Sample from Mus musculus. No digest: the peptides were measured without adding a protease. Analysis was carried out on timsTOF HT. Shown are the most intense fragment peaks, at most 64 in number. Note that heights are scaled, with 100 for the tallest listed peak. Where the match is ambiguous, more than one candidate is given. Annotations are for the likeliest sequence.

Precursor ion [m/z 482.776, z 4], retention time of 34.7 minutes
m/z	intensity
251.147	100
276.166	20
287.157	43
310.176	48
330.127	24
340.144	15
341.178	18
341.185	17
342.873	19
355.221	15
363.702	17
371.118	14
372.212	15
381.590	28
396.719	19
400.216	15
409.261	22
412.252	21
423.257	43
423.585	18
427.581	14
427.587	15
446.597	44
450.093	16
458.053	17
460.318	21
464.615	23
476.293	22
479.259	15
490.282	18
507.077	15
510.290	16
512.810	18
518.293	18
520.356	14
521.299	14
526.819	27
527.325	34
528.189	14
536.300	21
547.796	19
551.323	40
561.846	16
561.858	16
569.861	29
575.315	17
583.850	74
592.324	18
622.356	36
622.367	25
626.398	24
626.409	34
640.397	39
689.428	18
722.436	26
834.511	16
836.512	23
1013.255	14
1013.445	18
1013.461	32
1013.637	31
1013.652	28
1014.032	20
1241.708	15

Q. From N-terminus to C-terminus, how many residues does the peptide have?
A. Peptide length = 16 residues.

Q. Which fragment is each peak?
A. 251.147 -> b2; 276.166 -> y4++; 287.157 -> b5-H2O++; 310.176 -> y2; 341.185 -> PKD internal; 423.257 -> y3; 446.597 -> y11+++; 476.293 -> b4; 547.796 -> b9++; 551.323 -> y4; 622.356 -> y5; 834.511 -> y7

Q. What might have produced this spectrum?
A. HLPKDPMFKLVAQLYK 99%